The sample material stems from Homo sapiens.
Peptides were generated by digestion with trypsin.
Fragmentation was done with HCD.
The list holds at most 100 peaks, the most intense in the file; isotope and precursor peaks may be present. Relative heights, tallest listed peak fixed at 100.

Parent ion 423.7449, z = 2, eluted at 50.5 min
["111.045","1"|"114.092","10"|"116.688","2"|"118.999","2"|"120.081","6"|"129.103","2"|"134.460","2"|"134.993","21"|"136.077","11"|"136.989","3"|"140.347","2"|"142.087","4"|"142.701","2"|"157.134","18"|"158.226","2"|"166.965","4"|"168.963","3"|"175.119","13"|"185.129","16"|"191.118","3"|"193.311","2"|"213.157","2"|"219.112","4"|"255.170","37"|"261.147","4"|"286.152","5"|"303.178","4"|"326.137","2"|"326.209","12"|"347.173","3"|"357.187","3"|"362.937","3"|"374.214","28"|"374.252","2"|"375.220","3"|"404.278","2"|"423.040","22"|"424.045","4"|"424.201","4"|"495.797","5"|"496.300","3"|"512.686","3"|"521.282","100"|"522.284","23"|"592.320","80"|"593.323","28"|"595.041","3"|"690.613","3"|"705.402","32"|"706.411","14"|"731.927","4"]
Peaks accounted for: 175.119 is y1 +R, 303.178 is y2 +Q, 374.214 is y3 +A, 521.282 is y4 +F, 261.147 is y4(2+), 592.320 is y5 +A, 705.402 is y6 +L, 142.087 is b1 +(ac)-V, 255.170 is b2 +L, 326.209 is b3 +A, 286.152 is y2-NH3, 357.187 is y3-NH3, 114.092 is a1, 157.134 is int. LA-CO, 185.129 is int. LA, 191.118 is int. AF-CO, 219.112 is int. AF, 347.173 is int. FAQ, 120.081 is imm(F), 375.220 is y3 isotope, 522.284 is y4 isotope, 593.323 is y5 isotope, 706.411 is y6 isotope
Proposed peptide: (ac)-VLAFAQR
Posterior probability: 99%
Close rivals: none close
Chemical formula: C39H63N11O10
Theoretical neutral mass: 845.4759 Da
Cleavages seen: 6 of 6
Source protein: Forkhead box protein R2 (FOXR2, Q6PJQ5)
Organism: Homo sapiens
Observed mass: 845.475 Da